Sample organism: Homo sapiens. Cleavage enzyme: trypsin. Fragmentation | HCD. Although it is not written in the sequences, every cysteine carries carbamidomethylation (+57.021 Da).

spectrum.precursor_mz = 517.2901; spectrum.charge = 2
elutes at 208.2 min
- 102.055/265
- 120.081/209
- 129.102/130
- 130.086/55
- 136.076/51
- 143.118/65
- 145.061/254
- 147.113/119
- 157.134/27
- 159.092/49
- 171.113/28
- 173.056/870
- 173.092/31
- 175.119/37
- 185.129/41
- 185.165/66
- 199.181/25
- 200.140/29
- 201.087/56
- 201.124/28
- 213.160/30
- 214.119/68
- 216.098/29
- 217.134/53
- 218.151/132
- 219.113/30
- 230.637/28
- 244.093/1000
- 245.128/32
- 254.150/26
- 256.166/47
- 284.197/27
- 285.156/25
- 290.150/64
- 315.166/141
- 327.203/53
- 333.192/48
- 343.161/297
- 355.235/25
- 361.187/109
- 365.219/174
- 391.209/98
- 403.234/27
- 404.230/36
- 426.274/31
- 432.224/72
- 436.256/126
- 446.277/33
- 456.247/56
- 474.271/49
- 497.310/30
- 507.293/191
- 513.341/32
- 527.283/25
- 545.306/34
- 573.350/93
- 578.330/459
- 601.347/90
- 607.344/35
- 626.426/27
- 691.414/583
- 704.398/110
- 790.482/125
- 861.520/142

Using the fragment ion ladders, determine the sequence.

Charge 2+ and m/z 517.2901 put the neutral mass of the precursor at 1032.566 Da.

From the C-terminus, the y series, with water plus one proton (19.018) as its origin:
y1 147.113: +128.095 = K
y2 218.151: +71.038 = A
y3 365.219: +147.068 = F
y4 436.256: +71.037 = A
y5 507.293: +71.037 = A
y6 578.330: +71.037 = A
y7 691.414: +113.084 = L/I
y8 790.482: +99.068 = V
y9 861.520: +71.038 = A
Mass difference, last y ion to MH+: 172.05 = a mass that would fit D + G

From the N-terminus, the b series, with one proton (1.007) as its origin:
b? 173.056: +172.049 = a mass that would fit D + G
b? 244.093: +71.037 = A
b? 343.161: +99.068 = V
b? 456.247: +113.086 = L/I
b? 527.283: +71.036 = A

These singly charged ions give only part of the sequence: [172.049 Da]AVLAAAFAK. Each L may be isoleucine.

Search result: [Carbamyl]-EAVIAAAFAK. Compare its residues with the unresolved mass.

172.049 Da is [Carbamyl]-E, whose residues add up to 172.048.
The peptide's calculated mass is 1032.560 Da.

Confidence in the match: 99%
Assignments: imm E = 102.06, imm F = 120.08, y1-H2O = 129.10, y1-NH3 = 130.09, int AV-CO = 143.12, a1 = 145.06, y1 = 147.11, int IA-CO = 157.13, int AV = 171.11, b1 = 173.06, int IA = 185.13, int VI-CO = 185.17, y2-H2O = 200.14, y2-NH3 = 201.12, int VI = 213.16, int AAA = 214.12, a2 = 216.10, y2 = 218.15, int AF = 219.11, b2 = 244.09, y5(2+) = 254.15, int IAA = 256.17, int AVI = 284.20, int AAF = 290.15, a3 = 315.17, int IAAA = 327.20, b3 = 343.16, int AVIA = 355.24, int AAAF = 361.19, y3 = 365.22, y4 = 436.26, b4 = 456.25, y5 = 507.29, b5 = 527.28, y6 = 578.33, y7 = 691.41, y8 = 790.48, y9 = 861.52